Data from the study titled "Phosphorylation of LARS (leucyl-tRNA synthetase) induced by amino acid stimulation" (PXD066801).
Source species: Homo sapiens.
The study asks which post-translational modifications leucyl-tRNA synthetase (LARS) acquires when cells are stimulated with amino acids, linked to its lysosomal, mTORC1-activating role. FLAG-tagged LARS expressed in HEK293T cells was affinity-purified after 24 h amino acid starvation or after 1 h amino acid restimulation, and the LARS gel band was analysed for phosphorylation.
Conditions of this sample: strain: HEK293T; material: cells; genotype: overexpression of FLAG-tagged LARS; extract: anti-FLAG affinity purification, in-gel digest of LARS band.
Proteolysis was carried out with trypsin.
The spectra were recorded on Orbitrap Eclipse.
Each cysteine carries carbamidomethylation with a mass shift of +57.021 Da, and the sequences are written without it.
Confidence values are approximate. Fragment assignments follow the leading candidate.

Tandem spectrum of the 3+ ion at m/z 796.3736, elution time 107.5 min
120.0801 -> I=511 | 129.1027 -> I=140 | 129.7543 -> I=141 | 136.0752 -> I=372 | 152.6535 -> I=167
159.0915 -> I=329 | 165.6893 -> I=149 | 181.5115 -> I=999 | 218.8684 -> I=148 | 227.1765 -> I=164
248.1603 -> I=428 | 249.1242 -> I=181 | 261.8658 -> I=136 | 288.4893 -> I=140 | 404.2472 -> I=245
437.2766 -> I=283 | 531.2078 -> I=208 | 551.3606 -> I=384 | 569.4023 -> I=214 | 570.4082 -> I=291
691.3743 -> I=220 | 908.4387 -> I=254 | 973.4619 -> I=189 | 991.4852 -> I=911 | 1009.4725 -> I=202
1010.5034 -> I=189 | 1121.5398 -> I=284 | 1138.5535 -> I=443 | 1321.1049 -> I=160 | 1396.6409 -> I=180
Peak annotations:
991.4852 b9
120.0801 imm F
1138.5535 y10
248.1603 y2
136.0752 imm Y
159.0915 imm W
1121.5398 y10-NH3
404.2472 y4
691.3743 y6
973.4619 b9-H2O
1396.6409 b12
227.1765 b2
129.1027 y1-H2O
Proposed peptide: LITNDEAYAEEFGNETWGVTK [0.90]
Elemental formula: C106H155N25O38
Precursor error: +1.0 ppm
Intensity explained: 51%
Cleavages seen: 7 of 20
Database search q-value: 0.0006
Observed mass: 2386.099 Da
Residues the ladder does not order: T3-A9, G13-E15, T16-W17, G18-V19, T20-K21